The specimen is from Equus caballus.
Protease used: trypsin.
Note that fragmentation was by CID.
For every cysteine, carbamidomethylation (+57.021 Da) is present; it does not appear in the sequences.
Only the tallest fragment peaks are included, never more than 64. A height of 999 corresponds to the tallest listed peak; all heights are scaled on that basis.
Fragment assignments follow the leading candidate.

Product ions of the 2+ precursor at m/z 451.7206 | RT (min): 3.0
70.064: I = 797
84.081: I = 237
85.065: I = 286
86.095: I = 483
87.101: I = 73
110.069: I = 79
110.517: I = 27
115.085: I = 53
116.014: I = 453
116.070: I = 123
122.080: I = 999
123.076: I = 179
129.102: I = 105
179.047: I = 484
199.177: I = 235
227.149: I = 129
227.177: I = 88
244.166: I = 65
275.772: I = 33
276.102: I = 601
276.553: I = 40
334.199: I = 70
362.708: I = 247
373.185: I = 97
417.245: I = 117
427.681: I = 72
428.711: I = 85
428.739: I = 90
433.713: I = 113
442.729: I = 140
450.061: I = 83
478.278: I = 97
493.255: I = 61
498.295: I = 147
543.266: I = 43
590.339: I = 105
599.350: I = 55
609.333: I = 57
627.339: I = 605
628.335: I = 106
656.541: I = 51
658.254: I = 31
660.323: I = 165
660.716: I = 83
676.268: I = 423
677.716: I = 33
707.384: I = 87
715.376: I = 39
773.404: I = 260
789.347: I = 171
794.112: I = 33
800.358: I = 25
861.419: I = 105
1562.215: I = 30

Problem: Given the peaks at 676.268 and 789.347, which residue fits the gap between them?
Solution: Peak-to-peak difference 113.079; matches leucine or isoleucine (L/I), residue mass 113.084.

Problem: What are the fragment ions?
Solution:
y(1) +C: 179.047
y(2) +P: 276.102
y(5) +RDE: 676.268
y(6) +I: 789.347
b(2) +II: 227.177
b(4) +RD: 498.295
b(5) +E: 627.339
b(6)^2 +P: 362.708
y(5)-H2O: 658.254
b(5)-H2O: 609.333
b(6)-NH3: 707.384
a(2): 199.177
a(5): 599.350
immonium P: 70.064
immonium L/I: 86.095

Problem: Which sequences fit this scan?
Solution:
- IIRDEPC, 98%

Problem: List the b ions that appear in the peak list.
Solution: b2, b4, b5 and b6.